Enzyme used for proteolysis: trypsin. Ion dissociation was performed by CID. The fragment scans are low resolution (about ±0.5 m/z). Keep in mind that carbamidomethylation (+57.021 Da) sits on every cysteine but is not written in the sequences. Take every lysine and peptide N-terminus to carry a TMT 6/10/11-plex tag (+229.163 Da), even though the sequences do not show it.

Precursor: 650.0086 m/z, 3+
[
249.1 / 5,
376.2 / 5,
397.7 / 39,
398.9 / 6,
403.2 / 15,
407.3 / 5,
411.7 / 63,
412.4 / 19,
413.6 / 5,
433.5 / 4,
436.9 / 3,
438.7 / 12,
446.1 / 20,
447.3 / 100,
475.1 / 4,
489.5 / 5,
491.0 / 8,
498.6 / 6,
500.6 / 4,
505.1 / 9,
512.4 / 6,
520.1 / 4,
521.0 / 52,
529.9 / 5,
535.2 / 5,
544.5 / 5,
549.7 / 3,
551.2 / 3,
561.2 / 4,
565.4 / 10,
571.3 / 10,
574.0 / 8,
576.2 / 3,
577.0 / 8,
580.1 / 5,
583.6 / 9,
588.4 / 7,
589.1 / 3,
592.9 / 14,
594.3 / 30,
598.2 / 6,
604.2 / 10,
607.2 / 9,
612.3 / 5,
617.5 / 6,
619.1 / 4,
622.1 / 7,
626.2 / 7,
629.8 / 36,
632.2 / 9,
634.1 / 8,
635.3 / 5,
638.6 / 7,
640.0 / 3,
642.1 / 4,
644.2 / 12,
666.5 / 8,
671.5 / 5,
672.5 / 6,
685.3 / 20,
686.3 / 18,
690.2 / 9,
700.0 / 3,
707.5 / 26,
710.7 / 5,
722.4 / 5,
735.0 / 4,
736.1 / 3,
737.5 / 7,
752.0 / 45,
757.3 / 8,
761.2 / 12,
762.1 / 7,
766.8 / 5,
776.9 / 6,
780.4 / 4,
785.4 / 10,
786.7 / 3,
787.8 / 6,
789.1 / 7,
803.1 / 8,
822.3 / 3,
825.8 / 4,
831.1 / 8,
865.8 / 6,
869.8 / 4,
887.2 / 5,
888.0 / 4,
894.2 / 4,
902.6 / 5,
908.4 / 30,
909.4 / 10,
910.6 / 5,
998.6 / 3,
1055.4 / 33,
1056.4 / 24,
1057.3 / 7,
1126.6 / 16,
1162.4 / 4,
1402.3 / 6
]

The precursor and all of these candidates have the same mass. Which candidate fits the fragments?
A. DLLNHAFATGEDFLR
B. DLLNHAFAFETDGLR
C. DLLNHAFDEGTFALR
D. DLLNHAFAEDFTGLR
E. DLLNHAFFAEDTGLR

Option: E; peptide: DLLNHAFFAEDTGLR.

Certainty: very high
Ion assignments: 446.1 y4, 561.2 y5, 690.2 y6, 761.2 y7, 908.4 y8, 1055.4 y9, 1126.6 y10, 632.2 y11^2, 571.3 b3, 685.3 b4, 822.3 b5, 411.7 b5^2, 447.3 b6^2, 521.0 b7^2, 594.3 b8^2, 629.8 b9^2, 752.0 b11^2, 831.1 b13^2, 644.2 p-H2O^3, 762.1 y7+i, 909.4 y8+i, 1056.4 y9+i